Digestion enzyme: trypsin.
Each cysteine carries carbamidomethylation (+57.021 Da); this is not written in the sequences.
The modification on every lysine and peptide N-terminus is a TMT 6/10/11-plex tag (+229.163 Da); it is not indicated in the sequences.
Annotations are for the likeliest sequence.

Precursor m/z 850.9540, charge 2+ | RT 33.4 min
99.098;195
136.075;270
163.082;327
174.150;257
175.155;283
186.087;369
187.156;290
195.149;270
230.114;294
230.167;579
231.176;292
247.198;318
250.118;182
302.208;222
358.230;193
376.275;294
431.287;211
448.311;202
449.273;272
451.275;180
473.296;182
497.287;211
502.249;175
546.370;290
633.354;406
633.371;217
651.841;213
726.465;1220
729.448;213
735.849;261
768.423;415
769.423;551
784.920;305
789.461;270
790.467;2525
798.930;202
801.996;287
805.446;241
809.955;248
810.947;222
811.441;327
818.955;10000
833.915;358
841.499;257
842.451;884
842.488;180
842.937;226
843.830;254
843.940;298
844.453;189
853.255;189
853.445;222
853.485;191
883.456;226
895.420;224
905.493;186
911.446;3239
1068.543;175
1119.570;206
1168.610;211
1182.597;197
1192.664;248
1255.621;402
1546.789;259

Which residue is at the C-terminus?
Lysine (K).

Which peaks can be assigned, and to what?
[(376.275, "y1"), (790.467, "y5"), (905.493, "y6"), (1182.597, "y8"), (633.354, "b4"), (911.446, "b6"), (726.465, "y5-CH4SO"), (841.499, "y6-CH4SO"), (818.955, "p-CH4SO^2+"), (136.075, "immonium Y")]

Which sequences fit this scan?
#1 AFANYDPM[+15.9949]VAK | 99%

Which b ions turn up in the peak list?
b4 and b6.